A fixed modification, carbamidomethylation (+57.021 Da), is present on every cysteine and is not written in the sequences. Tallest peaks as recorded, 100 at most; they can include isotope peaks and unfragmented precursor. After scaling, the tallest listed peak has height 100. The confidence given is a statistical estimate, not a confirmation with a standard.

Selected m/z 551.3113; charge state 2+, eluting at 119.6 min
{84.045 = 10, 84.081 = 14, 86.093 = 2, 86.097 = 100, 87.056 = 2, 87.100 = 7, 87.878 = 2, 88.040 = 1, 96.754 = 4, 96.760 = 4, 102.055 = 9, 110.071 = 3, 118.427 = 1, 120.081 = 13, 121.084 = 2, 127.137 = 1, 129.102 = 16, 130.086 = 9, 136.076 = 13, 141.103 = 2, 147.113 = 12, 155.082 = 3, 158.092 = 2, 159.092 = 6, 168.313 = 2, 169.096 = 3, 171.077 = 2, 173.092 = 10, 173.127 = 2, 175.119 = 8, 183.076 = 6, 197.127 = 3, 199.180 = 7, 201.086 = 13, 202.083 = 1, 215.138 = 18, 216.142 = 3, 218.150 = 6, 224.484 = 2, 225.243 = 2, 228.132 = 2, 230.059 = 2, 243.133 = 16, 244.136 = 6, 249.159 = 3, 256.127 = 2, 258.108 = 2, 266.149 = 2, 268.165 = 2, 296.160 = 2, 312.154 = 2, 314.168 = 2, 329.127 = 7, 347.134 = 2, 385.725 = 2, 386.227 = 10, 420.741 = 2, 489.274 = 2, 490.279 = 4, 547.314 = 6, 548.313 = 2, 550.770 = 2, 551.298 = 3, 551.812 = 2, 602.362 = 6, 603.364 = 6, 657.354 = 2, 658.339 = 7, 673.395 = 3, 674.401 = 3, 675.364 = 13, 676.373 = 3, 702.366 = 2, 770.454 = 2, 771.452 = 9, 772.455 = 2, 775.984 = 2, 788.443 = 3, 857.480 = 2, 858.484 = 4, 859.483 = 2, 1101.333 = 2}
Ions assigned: 147.113 -> y1 | 218.150 -> y2 | 547.314 -> y5 | 675.364 -> y6 | 788.443 -> y7 | 201.086 -> b2 | 314.168 -> b3 | 129.102 -> y1-18 | 130.086 -> y1-17 | 657.354 -> y6-18 | 658.339 -> y6-17 | 385.725 -> y7-18(2+) | 183.076 -> b2-18 | 296.160 -> b3-18 | 102.055 -> a1 | 173.092 -> a2 | 258.108 -> int. QE | 84.045 -> Imm-E-18 | 84.081 -> Imm-K-17 | 86.097 -> Imm-L/I | 87.100 -> Imm-L/I isotope | 548.313 -> y5 isotope | 676.373 -> y6 isotope
Peptide: EALIQETVAK, very strong, 99%
Modifications: none
Error: +0.3 ppm
Bond coverage: 6 of 9
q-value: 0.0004
Protein match: Dehydrogenase/reductase SDR family member 4 (TRIADDRAFT_37528, B3RV42)
Likely co-fragmented peptide: IESPALTVNR (2+), giving 175.119 -> y1 | 243.133 -> b2 | 489.274 -> y4 | 602.362 -> y5 | 673.395 -> y6 | 770.454 -> y7 | 857.480 -> y8

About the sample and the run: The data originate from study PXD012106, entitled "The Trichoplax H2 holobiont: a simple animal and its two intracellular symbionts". The sample was taken from Trichoplax sp. H2. FASP digestion of pooled Trichoplax (10 or 30 animals), 0.8-3 ug peptide, nanoLC 75 cm C18 column with 460 min gradient, Q Exactive Plus. Conditions of this sample: material: whole animals. The protease used was trypsin. The fragments were produced by HCD.